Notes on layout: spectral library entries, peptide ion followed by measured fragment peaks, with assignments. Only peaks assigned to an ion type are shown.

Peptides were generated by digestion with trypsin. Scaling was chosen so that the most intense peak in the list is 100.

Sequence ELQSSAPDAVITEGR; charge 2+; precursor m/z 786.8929
957.492, int 100 y9
462.228, int 85 y4
575.314, int 71 y5
598.279, int 51 b6-H2O
665.829, int 36 y13(2+)
1202.605, int 35 y12
745.422, int 35 y7
616.287, int 33 b6
1028.533, int 30 y10
371.186, int 24 b3
527.239, int 23 b5-H2O
777.888, int 19 p-H2O(2+)
998.473, int 18 b10
1115.573, int 15 y11
980.452, int 14 b10-H2O
545.263, int 13 b5
440.210, int 12 b4-H2O
674.380, int 12 y6
479.254, int 10 y9(2+)
517.259, int 10 a5
778.375, int 10 p-NH3(2+)
353.177, int 9 b3-H2O
656.828, int 9 y13-H2O(2+)
Posterior probability: 99%

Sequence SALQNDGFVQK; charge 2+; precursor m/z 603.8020
807.391, int 100 y7
935.452, int 70 y8
918.420, int 55 y8-NH3
1206.601, int 39 p
693.347, int 32 y6
578.325, int 31 y5
1031.502, int 28 y9-NH3
374.232, int 25 y3
1048.534, int 18 y9
275.165, int 17 y2
790.363, int 15 y7-NH3
551.773, int 9 y10-NH3(2+)
459.222, int 8 y8-H2O(2+)
468.229, int 8 y8(2+)
272.155, int 8 b3
629.287, int 6 b6
400.212, int 6 b4
917.450, int 6 y8-H2O
258.141, int 5 y2-NH3
594.797, int 5 p-H2O(2+)
521.307, int 4 y4
516.268, int 4 y9-NH3(2+)
560.291, int 4 y10(2+)
Posterior probability: 99%

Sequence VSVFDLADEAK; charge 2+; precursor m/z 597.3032
908.432, int 100 y8
761.363, int 49 y7
533.252, int 27 y5
1007.507, int 24 y9
268.160, int 15 b3-H2O
1094.538, int 14 y10
462.212, int 13 y4
646.334, int 11 y6
347.189, int 9 y3
300.151, int 6 int DLA
447.219, int 6 int FDLA
286.169, int 5 b3
316.111, int 4 int ADE
334.172, int 3 int SVF
Posterior probability: 99%